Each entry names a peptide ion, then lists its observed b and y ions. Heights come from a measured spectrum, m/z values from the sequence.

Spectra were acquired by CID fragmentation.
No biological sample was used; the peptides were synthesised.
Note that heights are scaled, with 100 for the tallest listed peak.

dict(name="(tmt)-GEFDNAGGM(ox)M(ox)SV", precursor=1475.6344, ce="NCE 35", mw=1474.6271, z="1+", moz=[416.234,563.303,678.330,792.373,798.312,863.410,913.339,920.431,977.453,1060.407,1124.488,1189.450,1271.523,1358.555], abundance=[2.0,5.0,100.0,23.0,4.0,35.0,1.0,20.0,13.0,15.0,21.0,2.0,11.0,16.0], label=["b2","b3","b4","b5","y8","b6","y9","b7","b8","y10","b9","y11","b10","b11"])

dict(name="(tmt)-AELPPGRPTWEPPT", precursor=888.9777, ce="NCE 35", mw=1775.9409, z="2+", moz=[301.207,314.171,430.250,475.785,543.334,574.835,617.814,640.387,667.875,674.356,732.396,738.878,780.922,794.461,827.393,829.449,950.562,983.495,1040.516,1047.615,1137.569,1148.662,1234.621,1334.742,1347.706,1463.784,1476.748], abundance=[8.0,12.0,48.0,2.0,39.0,2.0,1.0,5.0,9.0,7.0,100.0,3.0,17.0,2.0,3.0,5.0,5.0,2.0,6.0,1.0,8.0,1.0,69.0,2.0,14.0,26.0,5.0], label=["b1","y3","b2","b7++","b3","b9++","y11++","b4","b10++","y12++","b11++","y13++","b12++","b6","y7","b13++","b7","y8","y9","b8","y10","b9","y11","b10","y12","b11","y13"])

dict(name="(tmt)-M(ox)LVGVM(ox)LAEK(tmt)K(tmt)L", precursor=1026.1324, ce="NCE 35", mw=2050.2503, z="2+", moz=[377.206,489.360,490.290,580.394,589.358,646.380,653.912,703.446,731.957,745.448,781.956,838.033,846.618,892.483,960.585,975.660,1005.567,1046.697,1076.604,1159.781,1205.647,1306.817,1405.885,1462.907,1561.975,1562.905,1675.059], abundance=[17.2,54.7,21.9,3.1,54.7,18.8,20.3,4.7,18.8,40.6,18.8,71.9,90.6,17.2,100.0,48.4,28.1,50.0,10.9,35.9,29.7,42.2,12.5,82.8,21.9,17.2,14.1], label=["b1","y2","b2","y6++","b3","b4","y7++","y8++","y9++","b5","b10++","y11++","y3","b6","b11++","y4","b7","y5","b8","y6","b9","y7","y8","y9","y10","b10","y11"])

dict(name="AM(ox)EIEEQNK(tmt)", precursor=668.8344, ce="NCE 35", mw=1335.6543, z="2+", moz=[219.080,348.122,374.214,376.276,438.735,461.206,490.319,495.277,559.798,590.249,618.377,633.316,719.292,747.420,847.350,876.462,961.393,989.547,1118.589], abundance=[10.8,25.3,2.4,48.2,6.0,38.5,79.5,6.0,15.7,41.0,67.5,24.1,24.1,67.5,27.7,100.0,19.3,24.1,18.1], label=["b2","b3","y4++","y1","y5++","b4","y2","y6++","y7++","b5","y3","y8++","b6","y4","b7","y5","b8","y6","y7"])

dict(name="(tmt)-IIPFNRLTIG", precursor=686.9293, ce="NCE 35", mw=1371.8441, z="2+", moz=[343.254,456.338,459.264,485.805,515.806,542.347,553.391,559.356,592.871,649.413,700.460,814.502,820.468,917.520,1030.604,1184.735], abundance=[45.0,53.0,1.0,15.0,2.0,5.0,2.0,2.0,19.0,23.0,5.0,5.0,2.0,100.0,42.0,2.0], label=["b1","b2","y8++","b6++","y9++","b7++","b3","y5","b8++","b9++","b4","b5","y7","y8","y9","b8"])

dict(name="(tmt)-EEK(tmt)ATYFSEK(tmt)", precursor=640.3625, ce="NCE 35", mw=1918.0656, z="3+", moz=[253.163,296.679,359.213,370.213,376.276,423.260,451.745,458.779,488.255,505.318,509.303,537.787,590.834,592.350,664.369,707.885,716.416,739.419,772.406,780.937,845.513,902.482,916.550,1003.530,1017.598,1074.567,1180.661,1327.730,1414.762,1543.804], abundance=[1.0,1.0,20.0,1.0,46.0,23.0,7.0,39.0,35.0,33.0,100.0,26.0,78.0,91.0,83.0,29.0,77.0,72.0,49.0,75.0,64.0,52.0,4.0,23.0,4.0,15.0,3.0,3.0,1.0,2.0], label=["y2++","y3++","b1","y4++","y1","b3++","y5++","b4++","b2","y2","b5++","y7++","b6++","y3","b7++","b8++","y8++","y4","b9++","y9++","b3","y5","b4","y6","b5","y7","b6","b7","b8","b9"])

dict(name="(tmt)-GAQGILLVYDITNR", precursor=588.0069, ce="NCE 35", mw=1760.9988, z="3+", moz=[175.119,289.162,390.210,391.196,440.730,486.287,497.272,503.294,543.309,553.814,618.321,656.393,702.896,738.414,769.477,781.384,880.452,882.561,981.629,993.536,1259.720], abundance=[3.6,32.1,32.1,3.6,8.9,5.4,12.5,21.4,14.3,10.7,25.0,16.1,5.4,10.7,28.6,100.0,26.8,23.2,5.4,8.9,1.8], label=["y1","y2","y3","y6++","y7++","b3","y8++","y4","b4","y9++","y5","b5","y12++","y13++","b6","y6","y7","b7","b8","y8","b10"])

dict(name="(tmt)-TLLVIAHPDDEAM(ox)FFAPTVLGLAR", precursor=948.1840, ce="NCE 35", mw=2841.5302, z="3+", moz=[416.262,444.302,489.321,529.346,537.847,557.386,595.361,596.348,628.414,652.874,656.454,717.396,752.914,769.539,769.905,826.515,827.419,840.576,897.552,899.966,933.459,973.500,977.635,1001.988,1009.019,1037.507,1044.620,1094.049,1108.069,1143.583,1191.688,1200.125,1214.145,1256.667,1304.741,1334.717,1338.724,1409.761,1504.821,1538.804,1653.830,1865.910], abundance=[4.8,1.6,6.3,9.5,3.2,9.5,15.9,3.2,4.8,30.2,22.2,31.7,30.2,22.2,4.8,100.0,30.2,49.2,38.1,34.9,20.6,27.0,39.7,4.8,52.4,3.2,30.2,1.6,3.2,4.8,22.2,1.6,3.2,4.8,1.6,6.3,9.5,7.9,3.2,6.3,1.6,9.5], label=["y4","b2","b7++","y5","b8++","b3","b9++","y11++","y6","b10++","b4","b11++","b12++","b5","y14++","y8","y15++","b6","y9","b14++","y17++","b15++","b7","y18++","b16++","y19++","y10","y20++","b18++","y21++","y11","y22++","b20++","y23++","b10","b23++","y12","y13","b12","y14","y15","y17"])

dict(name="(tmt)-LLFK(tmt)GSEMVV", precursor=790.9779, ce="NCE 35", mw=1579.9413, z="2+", moz=[343.254,456.338,509.347,552.863,563.312,564.270,603.407,617.384,619.854,682.904,732.438,960.665,978.549,1125.618,1233.761,1238.702], abundance=[6.0,5.0,1.0,6.0,5.0,1.0,14.0,55.0,4.0,94.0,100.0,2.0,4.0,6.0,1.0,9.0], label=["b1","b2","b5++","b6++","y8++","y5","b3","b7++","y9++","b8++","b9++","b4","y7","y8","b7","y9"])

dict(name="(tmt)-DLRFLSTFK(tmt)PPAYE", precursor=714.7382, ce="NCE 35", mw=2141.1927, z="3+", moz=[307.695,311.124,345.197,381.229,437.771,458.281,467.266,479.214,481.287,531.811,540.800,576.266,591.324,605.345,614.382,761.451,783.974,832.500,842.967,874.535,899.509,916.545,933.524,961.567,998.077,1062.615,1080.593,1181.640,1209.683,1268.672,1381.756], abundance=[5.0,5.0,23.0,2.0,3.0,2.0,2.0,7.0,2.0,3.0,2.0,80.0,3.0,8.0,2.0,11.0,100.0,2.0,1.0,2.0,93.0,14.0,8.0,1.0,4.0,1.0,3.0,3.0,4.0,2.0,1.0], label=["b3++","y2","b1","b4++","b5++","b2","y6++","y4","b6++","b7++","y7++","y5","y8++","b8++","b3","b4","b9++","b10++","y12++","b5","y13++","b12++","y6","b6","b13++","b7","y7","y8","b8","y9","y10"])

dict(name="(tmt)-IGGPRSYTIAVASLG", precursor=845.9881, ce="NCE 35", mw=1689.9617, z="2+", moz=[343.254,457.297,531.301,587.843,623.361,672.896,708.414,710.451,751.930,797.483,808.472,960.546,1061.594,1174.678,1245.715,1291.700,1344.784,1348.722,1415.821,1502.853], abundance=[2.0,1.0,3.0,11.0,57.0,50.0,98.0,3.0,100.0,1.0,24.0,1.0,2.0,6.0,10.0,1.0,8.0,4.0,6.0,2.0], label=["b1","b3","b8++","b9++","b10++","b11++","b12++","b5","b13++","b6","b14++","b7","b8","b9","b10","y13","b11","y14","b12","b13"])

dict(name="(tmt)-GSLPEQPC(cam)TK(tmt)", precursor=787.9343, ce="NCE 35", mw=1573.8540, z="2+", moz=[287.192,374.224,376.276,477.323,487.308,544.784,584.361,601.326,637.354,644.842,713.403,734.407,841.462,862.465,938.514,991.508,1088.561,1098.545,1199.593,1201.645,1288.677], abundance=[3.3,35.5,15.6,5.6,51.1,4.4,1.1,2.2,4.4,7.8,26.7,81.1,41.1,16.7,1.1,4.4,100.0,3.3,4.4,7.8,2.2], label=["b1","b2","y1","y2","b3","y7++","b4","y8++","y3","y9++","b5","y4","b6","y5","b7","y6","y7","b8","b9","y8","y9"])